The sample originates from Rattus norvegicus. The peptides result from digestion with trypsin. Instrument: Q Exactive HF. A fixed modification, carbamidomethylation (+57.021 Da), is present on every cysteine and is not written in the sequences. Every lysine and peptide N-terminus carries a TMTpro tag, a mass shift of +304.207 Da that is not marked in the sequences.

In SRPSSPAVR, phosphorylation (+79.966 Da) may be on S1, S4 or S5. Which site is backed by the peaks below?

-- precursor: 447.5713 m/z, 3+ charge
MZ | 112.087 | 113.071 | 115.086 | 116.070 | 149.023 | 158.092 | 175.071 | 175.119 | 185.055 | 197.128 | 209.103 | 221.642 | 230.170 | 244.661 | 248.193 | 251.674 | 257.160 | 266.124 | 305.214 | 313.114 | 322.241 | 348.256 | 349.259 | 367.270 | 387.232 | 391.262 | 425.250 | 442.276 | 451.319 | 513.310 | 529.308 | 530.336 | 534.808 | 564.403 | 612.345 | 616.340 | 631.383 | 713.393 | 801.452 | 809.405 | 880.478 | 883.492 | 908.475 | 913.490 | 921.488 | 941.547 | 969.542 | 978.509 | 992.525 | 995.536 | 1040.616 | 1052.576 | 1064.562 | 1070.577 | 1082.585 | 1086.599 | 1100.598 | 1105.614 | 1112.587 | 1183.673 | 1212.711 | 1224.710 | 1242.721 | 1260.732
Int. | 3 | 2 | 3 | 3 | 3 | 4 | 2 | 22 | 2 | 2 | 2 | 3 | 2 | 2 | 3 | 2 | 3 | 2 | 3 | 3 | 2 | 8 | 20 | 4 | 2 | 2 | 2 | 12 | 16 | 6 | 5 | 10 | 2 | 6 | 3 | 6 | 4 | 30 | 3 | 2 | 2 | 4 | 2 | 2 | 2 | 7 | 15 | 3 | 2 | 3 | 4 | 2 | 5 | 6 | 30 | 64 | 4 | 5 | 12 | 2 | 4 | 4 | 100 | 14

The evidence from y6 at 616.340 and y7 at 713.393 fits S1 and not S4. A modification at S1 accounts for y5 at 529.308, y6 at 616.340 and y7 at 713.393, whereas one at S5 does not. The answer is S1, corresponding to S(ph)RPSSPAVR.

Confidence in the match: 0.99
Identified fragments: imm. R-NH3 at 112.087; y1-NH3 at 158.092; y1 at 175.119; y4^2 at 221.642; y2-NH3 at 257.160; whole tag at 305.214; y4-NH3 at 425.250; y4 at 442.276; y5 at 529.308; b2-H3PO4 at 530.336; b8-H3PO4^2 at 534.808; y6 at 616.340; y7 at 713.393; b5-H3PO4 at 801.452; b7-H3PO4 at 969.542